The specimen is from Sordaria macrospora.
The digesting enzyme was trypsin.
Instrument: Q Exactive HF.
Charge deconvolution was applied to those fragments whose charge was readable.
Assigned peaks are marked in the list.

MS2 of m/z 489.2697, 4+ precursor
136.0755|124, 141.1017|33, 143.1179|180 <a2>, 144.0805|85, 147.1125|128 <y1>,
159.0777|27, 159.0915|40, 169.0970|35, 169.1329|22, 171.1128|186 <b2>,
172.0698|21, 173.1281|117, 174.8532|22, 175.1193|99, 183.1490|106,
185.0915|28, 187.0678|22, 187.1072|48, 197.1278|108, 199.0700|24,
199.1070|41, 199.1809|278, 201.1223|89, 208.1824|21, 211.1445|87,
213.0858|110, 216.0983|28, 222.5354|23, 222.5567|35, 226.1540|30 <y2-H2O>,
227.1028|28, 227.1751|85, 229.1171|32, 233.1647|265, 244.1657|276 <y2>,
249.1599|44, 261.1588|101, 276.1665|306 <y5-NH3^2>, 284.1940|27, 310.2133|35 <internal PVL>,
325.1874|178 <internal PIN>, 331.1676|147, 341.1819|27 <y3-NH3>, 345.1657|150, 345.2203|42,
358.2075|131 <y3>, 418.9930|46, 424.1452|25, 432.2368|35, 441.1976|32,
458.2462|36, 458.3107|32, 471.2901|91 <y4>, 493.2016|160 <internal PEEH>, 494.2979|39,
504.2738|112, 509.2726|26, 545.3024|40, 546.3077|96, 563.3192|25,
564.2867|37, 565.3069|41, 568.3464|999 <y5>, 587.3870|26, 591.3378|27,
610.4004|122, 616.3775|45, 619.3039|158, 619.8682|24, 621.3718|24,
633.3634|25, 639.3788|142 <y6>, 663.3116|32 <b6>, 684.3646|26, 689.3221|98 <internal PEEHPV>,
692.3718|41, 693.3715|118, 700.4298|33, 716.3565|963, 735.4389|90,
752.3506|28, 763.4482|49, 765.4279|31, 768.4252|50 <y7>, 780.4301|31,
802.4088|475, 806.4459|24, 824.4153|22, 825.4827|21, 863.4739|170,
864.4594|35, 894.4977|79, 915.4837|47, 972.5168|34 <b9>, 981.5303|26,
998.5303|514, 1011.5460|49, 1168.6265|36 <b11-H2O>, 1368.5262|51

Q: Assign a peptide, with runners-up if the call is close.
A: VAPEEHPVLLTEAPINPK
Estimated confidence: 99%
Other possibilities: none close

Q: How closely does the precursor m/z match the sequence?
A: The m/z should be 489.2716 in theory, so the error is -3.8 ppm.

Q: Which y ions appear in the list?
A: y1, y2, y3, y4, y5, y6 and y7.

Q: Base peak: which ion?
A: The identity of the m/z 568.3464 peak is y5: the last 5 residues (PINPK), charge 1+.

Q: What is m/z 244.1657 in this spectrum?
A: m/z 244.1657 is identified as y2, representing the last 2 residues (PK), charge 1+.